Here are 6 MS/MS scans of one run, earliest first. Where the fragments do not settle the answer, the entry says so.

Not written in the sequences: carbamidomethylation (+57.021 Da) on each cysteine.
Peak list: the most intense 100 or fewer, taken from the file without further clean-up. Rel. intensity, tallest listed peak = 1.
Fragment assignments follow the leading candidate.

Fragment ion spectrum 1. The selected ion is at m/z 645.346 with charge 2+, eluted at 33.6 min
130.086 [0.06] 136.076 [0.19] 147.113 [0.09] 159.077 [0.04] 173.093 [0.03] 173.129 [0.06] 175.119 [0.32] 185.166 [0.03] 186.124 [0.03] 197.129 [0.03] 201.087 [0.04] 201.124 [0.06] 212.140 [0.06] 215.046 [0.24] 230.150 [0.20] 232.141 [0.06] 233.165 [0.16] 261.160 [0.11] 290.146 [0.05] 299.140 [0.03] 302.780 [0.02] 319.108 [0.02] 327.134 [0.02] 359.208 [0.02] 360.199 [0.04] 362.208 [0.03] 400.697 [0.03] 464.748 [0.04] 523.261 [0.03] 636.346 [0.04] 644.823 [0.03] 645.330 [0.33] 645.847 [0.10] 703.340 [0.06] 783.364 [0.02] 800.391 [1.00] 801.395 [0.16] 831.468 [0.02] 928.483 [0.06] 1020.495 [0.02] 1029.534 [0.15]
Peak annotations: -
Peptide matches: not identified

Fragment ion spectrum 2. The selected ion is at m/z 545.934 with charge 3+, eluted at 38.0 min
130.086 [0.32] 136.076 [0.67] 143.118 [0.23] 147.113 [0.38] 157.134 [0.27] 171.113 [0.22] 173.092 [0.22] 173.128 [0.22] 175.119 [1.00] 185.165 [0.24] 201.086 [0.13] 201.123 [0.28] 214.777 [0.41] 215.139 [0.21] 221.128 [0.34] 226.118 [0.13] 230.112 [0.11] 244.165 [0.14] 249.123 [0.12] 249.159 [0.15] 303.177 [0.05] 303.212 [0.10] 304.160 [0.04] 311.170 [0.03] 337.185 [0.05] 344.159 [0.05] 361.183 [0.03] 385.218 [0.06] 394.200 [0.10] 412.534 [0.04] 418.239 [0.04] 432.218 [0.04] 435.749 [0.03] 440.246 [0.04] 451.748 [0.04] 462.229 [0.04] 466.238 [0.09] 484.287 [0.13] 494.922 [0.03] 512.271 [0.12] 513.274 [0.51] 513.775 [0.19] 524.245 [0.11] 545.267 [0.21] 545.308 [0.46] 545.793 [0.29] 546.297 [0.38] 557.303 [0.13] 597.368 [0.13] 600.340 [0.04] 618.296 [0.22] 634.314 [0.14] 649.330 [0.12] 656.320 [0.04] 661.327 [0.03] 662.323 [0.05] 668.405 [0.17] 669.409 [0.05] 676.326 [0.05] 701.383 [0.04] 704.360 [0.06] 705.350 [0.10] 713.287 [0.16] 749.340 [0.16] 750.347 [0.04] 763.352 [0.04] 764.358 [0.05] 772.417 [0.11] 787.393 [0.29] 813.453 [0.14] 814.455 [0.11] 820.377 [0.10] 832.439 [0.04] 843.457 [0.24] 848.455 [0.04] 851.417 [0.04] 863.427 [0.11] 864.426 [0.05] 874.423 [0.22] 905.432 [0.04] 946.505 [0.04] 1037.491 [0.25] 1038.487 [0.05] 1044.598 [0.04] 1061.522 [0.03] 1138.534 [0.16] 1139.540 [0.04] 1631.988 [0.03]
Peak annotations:
- 175.12: y1+ +R
- 303.21: y2+ +K
- 787.39: y6+
- 394.20: y6++
- 874.42: y7+ +S
- 1037.49: y8+ +Y
- 1138.53: y9+ +T
- 618.30: y10++ +P
- 201.09: b2+ +EA
- 173.09: a2+
- 136.08: imm. Y
- 1038.49: y8+ isotope
- 1139.54: y9+ isotope
Peptide matches: {"EASLPTYSPEEEKR": "95%"}
Theoretical neutral mass: 1634.7788 Da

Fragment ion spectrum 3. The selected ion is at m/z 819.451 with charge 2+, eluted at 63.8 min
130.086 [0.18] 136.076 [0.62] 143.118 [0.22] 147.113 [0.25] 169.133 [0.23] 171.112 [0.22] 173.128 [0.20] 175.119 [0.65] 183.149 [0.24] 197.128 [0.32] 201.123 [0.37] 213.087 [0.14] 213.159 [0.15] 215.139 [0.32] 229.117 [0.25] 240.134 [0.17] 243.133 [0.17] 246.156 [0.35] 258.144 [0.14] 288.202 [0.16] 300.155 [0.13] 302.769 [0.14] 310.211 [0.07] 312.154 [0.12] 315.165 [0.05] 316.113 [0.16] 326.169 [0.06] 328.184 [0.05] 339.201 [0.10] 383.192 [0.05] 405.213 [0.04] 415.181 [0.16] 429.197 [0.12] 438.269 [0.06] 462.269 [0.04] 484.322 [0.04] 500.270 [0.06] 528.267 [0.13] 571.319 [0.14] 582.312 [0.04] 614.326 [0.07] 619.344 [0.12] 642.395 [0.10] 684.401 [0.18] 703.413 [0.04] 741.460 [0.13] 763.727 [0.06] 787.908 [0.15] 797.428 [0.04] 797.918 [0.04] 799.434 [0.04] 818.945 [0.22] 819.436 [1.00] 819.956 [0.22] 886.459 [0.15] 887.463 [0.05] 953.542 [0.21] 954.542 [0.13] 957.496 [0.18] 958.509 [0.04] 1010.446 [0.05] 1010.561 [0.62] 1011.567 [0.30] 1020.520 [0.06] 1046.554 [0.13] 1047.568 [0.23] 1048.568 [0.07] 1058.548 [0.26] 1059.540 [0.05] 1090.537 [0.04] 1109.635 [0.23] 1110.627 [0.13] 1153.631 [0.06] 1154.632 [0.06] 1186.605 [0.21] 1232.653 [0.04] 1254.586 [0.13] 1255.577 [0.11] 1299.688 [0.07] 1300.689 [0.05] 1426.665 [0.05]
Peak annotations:
- 175.12: y1+ +R
- 246.16: y2+ +A
- 571.32: y5+ +PID
- 684.40: y6+ +L
- 799.43: y7+ +D
- 886.46: y8+ +S
- 957.50: y9+ +A
- 1058.55: y10+ +T
- 1186.61: y11+ +Q
- 1299.69: y12+ +L
- 240.13: b3+ +AAP
- 339.20: b4+ +V
- 300.16: internal-IDA
- 310.21: internal-PVL
- 326.17: internal-DLP
- 438.27: internal-PVLQ
- 887.46: y8+ isotope
- 1300.69: y12+ isotope
Peptide matches: {"AAPVLQTASDLPIDAR": "99%"}
Theoretical neutral mass: 1636.8784 Da

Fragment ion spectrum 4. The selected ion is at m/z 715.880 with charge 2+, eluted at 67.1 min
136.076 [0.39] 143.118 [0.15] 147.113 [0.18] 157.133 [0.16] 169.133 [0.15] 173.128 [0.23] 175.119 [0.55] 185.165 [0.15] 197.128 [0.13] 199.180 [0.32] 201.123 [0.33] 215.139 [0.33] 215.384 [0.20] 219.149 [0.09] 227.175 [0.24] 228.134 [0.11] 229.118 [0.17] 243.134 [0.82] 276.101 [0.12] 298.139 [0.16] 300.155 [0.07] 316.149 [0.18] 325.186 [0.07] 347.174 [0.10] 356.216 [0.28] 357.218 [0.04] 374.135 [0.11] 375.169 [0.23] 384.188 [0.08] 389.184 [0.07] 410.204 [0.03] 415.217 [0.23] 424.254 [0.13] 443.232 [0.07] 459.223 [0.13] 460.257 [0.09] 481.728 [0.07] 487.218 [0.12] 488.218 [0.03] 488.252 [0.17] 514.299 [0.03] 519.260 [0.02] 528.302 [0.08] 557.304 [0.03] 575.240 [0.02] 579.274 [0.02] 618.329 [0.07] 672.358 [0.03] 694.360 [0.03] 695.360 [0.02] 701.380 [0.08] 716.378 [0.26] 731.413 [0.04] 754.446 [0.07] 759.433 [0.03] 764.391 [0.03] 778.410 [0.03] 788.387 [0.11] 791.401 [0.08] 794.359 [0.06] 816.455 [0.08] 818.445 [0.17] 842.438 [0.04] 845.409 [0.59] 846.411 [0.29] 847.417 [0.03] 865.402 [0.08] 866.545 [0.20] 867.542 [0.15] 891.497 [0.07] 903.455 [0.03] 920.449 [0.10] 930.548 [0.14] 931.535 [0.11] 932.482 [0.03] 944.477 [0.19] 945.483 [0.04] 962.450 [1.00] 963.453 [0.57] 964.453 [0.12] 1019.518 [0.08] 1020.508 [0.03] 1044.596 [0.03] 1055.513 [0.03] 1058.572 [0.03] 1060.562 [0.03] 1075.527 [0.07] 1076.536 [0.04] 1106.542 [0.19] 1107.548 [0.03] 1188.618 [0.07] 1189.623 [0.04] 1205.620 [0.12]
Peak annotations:
- 175.12: y1+ +R
- 579.27: y4+ +FCP
- 794.36: y6+ +SQ
- 865.40: y7+ +A
- 962.45: y8+ +P
- 481.73: y8++
- 1075.53: y9+ +I
- 1188.62: y10+ +I
- 243.13: b2+ +LE
- 356.22: b3+ +I
- 215.14: a2+
- 384.19: internal-PASQ
- 357.22: b3+ isotope
- 963.45: y8+ isotope
- 964.45: y8+ 2nd isotope
- 1076.54: y9+ isotope
- 1189.62: y10+ isotope
Peptide matches: {"LEIIPASQFCPR": "90%"}
Theoretical neutral mass: 1429.7388 Da

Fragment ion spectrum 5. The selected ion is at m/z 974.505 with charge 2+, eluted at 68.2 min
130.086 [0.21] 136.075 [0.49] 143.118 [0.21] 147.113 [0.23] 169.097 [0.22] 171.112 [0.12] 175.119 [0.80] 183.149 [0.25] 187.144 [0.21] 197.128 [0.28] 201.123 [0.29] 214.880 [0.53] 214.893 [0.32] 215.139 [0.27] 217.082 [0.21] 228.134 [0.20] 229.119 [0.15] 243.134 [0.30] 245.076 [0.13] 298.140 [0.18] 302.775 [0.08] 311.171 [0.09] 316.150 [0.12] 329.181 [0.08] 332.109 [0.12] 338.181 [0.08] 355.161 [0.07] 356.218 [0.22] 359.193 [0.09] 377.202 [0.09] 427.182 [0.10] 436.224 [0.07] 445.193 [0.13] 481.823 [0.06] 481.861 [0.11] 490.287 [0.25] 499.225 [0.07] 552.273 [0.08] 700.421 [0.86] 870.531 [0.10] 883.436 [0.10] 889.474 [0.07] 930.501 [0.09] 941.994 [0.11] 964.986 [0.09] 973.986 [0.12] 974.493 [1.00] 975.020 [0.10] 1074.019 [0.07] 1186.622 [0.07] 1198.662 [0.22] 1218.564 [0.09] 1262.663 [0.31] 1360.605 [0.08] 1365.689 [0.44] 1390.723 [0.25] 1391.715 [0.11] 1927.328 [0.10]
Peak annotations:
- 147.11: y1+ +K
- 377.20: y3+ +ET
- 490.29: y4+ +I
- 700.42: y6+ +PI
- 870.53: y8+ +GL
- 1262.66: y12+
- 1390.72: y14+ +GA
- 201.12: b2+ +LS
- 316.15: b3+ +D
- 445.19: b4+ +E
- 130.09: y1-NH3+
- 359.19: y3-H2O+
- 1198.66: y12-CH4SO+
- 298.14: b3-H2O+
- 427.18: b4-H2O+
- 974.49: parent++
- 332.11: internal-SDE
- 356.22: internal-IIE
- 1391.72: y14+ isotope
Peptide matches: {"LSDELGAGSM[+15.9949]TGLPIIETK": "99%"}
Theoretical neutral mass: 1946.9871 Da

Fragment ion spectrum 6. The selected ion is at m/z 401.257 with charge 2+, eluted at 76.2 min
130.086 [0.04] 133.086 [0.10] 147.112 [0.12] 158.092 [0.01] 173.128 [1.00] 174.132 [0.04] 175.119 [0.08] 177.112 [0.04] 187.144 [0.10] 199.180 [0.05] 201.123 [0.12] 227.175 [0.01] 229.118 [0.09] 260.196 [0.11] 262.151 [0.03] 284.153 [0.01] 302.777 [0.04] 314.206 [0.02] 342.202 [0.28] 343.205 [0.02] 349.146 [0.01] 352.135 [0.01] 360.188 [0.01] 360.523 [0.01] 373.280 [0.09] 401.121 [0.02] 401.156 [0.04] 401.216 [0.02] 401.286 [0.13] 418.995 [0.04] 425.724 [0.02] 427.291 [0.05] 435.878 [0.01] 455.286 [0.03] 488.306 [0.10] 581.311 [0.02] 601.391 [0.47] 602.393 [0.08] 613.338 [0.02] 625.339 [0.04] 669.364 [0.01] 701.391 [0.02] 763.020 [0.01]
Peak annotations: -
Peptide matches: unassigned

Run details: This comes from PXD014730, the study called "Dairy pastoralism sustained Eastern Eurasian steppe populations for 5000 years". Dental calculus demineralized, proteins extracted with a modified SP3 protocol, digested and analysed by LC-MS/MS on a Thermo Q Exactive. Digestion was done with trypsin. MS used: Q Exactive.